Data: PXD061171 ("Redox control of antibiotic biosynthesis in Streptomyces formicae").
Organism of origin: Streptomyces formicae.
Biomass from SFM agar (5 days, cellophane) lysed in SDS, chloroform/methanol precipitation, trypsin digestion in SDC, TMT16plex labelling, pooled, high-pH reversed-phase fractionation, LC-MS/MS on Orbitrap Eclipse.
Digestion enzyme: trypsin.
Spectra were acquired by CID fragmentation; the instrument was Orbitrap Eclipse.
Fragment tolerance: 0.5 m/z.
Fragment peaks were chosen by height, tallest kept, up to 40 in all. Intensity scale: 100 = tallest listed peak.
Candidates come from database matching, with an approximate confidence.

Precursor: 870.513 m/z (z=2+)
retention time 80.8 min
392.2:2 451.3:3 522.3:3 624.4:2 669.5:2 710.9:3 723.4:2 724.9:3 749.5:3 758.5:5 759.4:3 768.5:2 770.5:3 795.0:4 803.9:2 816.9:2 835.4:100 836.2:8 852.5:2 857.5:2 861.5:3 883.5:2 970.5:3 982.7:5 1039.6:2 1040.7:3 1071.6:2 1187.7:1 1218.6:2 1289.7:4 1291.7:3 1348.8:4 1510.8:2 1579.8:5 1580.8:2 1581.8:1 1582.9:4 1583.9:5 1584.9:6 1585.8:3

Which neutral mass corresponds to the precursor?
The value is 1739.011 Da, the product of (m/z − 1.00728) and 2.

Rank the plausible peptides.
* [TMTpro]-SGPPDVLTFAK[TMTpro] | 99%

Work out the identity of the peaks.
758.5 → b5
982.7 → y6
1348.8 → y10
1289.7 → b10
770.5 → y4
451.3 → y1
1291.7 → y9
759.4 → b5 isotope
970.5 → b7
861.5 → p-H2O++
522.3 → y2
857.5 → b6
669.5 → y3
392.2 → b1
1218.6 → b9
1071.6 → b8

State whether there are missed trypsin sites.
Zero missed sites.